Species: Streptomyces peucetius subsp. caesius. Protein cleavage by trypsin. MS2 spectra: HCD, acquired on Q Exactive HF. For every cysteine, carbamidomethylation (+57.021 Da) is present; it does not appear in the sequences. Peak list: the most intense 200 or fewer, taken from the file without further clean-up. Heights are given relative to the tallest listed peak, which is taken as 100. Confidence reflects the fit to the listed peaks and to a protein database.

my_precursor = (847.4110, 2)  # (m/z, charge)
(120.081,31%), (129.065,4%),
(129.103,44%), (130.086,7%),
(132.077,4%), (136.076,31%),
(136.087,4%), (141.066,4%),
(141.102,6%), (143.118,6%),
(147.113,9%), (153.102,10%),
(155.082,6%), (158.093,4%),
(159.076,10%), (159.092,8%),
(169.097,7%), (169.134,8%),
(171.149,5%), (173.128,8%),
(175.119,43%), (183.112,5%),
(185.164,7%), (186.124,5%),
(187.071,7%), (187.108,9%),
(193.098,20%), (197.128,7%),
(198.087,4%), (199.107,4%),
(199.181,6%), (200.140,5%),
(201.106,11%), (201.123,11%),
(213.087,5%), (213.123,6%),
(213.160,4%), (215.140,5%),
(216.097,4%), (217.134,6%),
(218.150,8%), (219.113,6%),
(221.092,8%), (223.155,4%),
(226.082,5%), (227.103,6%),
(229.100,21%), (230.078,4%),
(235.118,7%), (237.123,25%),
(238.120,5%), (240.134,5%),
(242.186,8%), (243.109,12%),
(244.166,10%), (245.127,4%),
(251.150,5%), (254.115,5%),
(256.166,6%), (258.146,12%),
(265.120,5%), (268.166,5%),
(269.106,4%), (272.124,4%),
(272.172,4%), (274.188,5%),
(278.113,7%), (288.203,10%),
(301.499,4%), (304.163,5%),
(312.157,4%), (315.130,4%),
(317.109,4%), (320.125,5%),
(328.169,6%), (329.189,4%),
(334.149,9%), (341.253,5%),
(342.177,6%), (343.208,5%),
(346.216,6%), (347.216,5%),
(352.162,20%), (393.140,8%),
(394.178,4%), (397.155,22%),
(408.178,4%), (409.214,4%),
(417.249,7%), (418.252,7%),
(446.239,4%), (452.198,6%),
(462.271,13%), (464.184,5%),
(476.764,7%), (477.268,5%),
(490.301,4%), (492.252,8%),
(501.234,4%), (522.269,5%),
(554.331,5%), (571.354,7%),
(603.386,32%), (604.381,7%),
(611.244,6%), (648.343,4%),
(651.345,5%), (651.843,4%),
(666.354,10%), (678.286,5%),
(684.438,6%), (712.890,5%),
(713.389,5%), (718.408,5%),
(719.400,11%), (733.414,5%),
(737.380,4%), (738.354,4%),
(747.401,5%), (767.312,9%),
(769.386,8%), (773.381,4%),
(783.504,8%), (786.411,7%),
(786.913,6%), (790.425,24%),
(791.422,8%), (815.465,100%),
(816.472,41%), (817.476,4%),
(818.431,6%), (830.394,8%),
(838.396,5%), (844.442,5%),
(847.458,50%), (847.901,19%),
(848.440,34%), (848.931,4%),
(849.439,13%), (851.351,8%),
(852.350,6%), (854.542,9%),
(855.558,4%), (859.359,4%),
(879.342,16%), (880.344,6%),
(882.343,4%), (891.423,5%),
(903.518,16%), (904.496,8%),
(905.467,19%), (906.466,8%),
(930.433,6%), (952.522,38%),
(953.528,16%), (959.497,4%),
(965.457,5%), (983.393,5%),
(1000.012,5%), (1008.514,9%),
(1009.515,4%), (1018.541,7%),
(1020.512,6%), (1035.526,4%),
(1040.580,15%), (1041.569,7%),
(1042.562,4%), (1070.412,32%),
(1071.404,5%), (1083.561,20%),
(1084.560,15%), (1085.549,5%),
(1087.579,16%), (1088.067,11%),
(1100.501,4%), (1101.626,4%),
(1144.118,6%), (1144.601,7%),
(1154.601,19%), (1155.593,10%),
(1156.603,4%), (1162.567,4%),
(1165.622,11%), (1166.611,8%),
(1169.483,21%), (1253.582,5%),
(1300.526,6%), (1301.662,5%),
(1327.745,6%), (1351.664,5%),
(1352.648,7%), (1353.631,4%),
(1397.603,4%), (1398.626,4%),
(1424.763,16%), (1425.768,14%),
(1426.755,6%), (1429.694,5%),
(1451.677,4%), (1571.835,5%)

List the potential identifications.
GYGDFAMHPDLTTLR, probability 0.90

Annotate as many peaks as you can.
815.465 y7
175.119 y1
816.472 y7 isotope
952.522 y8
603.386 y5
136.076 imm Y
120.081 imm F
1083.561 y9
193.098 a2
1154.601 y10
879.342 b8
953.528 y8 isotope
1084.560 y9 isotope
288.203 y2
221.092 b2
851.351 a8
393.140 b4
476.764 y8 2+
278.113 b3
852.350 a8 isotope
880.344 b8 isotope
611.244 b6
1301.662 y11
718.408 y6
320.125 internal GDF
651.345 y11 2+
838.396 prec-H2O 2+
477.268 y8 2+ isotope
158.093 y1-NH3
651.843 y11 2+ isotope
490.301 y4
817.476 y7 2nd isotope